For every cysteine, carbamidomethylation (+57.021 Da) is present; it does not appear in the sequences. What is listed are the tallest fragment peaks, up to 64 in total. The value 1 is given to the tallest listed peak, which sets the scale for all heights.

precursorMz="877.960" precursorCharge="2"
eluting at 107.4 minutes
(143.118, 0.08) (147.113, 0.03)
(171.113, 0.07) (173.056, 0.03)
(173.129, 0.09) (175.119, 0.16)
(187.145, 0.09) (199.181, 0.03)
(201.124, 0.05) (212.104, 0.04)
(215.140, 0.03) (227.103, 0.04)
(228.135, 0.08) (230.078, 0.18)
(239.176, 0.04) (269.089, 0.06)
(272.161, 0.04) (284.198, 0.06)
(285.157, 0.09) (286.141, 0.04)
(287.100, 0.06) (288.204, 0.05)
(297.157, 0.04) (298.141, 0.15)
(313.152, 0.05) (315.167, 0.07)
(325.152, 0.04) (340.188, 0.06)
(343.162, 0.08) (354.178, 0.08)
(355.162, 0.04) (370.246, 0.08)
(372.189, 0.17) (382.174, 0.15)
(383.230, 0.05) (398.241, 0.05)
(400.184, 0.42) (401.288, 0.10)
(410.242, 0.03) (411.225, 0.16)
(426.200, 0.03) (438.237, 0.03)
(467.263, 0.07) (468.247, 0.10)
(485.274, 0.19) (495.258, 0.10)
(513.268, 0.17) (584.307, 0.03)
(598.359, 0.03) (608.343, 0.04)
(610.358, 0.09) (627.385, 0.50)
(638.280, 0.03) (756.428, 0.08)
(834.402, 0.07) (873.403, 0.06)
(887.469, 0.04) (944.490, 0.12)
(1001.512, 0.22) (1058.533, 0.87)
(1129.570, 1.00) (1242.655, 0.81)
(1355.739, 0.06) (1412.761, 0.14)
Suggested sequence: DGGLGIIAGGGMEPELLR (99%)
Mods: none; Chemical formula: C75H127N21O25S; Calculated mass: 1753.9033 Da; From protein: Putative enoyl-[acyl-carrier-protein] reductase II (fabI, D5RC53); Order taken from the database: D1-G2, P14-E15
Peaks accounted for:
internal GL-CO: 143.118
internal GL: 171.113
b2+: 173.056
y1+: 175.119
internal EP: 227.103
internal GGL: 228.135
b3+: 230.078
internal LGI: 284.198
internal GGLG: 285.157
y2+: 288.204
a4+: 315.167
b4-H2O+: 325.152
internal PEL: 340.188
b4+: 343.162
a5+: 372.189
b5-H2O+: 382.174
b5+: 400.184
y3+: 401.288
a6+: 485.274
b6-H2O+: 495.258
b6+: 513.268
b7-H2O+: 608.343
y5-NH3+: 610.358
y5+: 627.385
y6+: 756.428
y7+: 887.469
y8+: 944.490
y9+: 1001.512
y10+: 1058.533
y11+: 1129.570
y12+: 1242.655
y13+: 1355.739
y14+: 1412.761

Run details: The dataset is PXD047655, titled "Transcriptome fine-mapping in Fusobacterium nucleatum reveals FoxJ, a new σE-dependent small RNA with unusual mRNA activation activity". Sample organism: Fusobacterium nucleatum subsp. nucleatum ATCC 23726. Experimental condition: strain: ATCC 23726; material: cells; genome: NZ_CP028109.1. Enzyme: trypsin. The instrument was Orbitrap Fusion, and the fragmentation method was HCD.